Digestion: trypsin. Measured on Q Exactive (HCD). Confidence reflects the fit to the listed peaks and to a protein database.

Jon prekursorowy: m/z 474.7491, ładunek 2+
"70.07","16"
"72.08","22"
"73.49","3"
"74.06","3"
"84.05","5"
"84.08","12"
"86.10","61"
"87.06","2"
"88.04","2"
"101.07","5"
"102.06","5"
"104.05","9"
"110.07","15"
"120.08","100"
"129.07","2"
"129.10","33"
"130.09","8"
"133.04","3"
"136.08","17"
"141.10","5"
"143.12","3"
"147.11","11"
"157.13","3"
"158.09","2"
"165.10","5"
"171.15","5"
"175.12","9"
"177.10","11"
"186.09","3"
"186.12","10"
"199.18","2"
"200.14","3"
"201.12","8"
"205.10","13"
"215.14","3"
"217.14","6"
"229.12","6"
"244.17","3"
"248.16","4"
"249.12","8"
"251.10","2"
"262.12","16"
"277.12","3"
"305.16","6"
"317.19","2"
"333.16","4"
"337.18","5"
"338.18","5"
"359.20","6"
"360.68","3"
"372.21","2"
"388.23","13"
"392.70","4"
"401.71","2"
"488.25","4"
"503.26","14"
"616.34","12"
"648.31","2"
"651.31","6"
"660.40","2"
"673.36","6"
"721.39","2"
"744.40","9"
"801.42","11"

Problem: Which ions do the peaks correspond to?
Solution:
m/z 175.12: y(1) +R
m/z 317.19: y(3) +AA
m/z 388.23: y(4) +A
m/z 503.26: y(5) +D
m/z 616.34: y(6) +L
m/z 744.40: y(8) +GA
m/z 801.42: y(9) +G
m/z 205.10: b(2) +FG
m/z 262.12: b(3) +G
m/z 333.16: b(4) +A
m/z 158.09: y(1)-NH3
m/z 392.70: y(9)-NH3(2+)
m/z 177.10: a(2)
m/z 305.16: a(4)
m/z 101.07: internal GA-CO
m/z 129.07: internal GA
m/z 186.09: internal GGA
m/z 201.12: internal LD-CO
m/z 229.12: internal LD
m/z 86.10: L/I immonium
m/z 88.04: D immonium
m/z 120.08: F immonium

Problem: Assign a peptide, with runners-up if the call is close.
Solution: FGGALDAAAR (confidence 0.99)

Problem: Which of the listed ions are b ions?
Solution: b2, b3 and b4.

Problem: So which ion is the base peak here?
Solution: Ion: F immonium. m/z: 120.08. Corresponds to the immonium ion of phenylalanine.

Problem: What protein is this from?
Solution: ATP-citrate synthase (NEMVEDRAFT_v1g211386, A7SFA3), residues 916 to 925.

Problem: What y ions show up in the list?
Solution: y1, y3, y4, y5, y6, y8 and y9.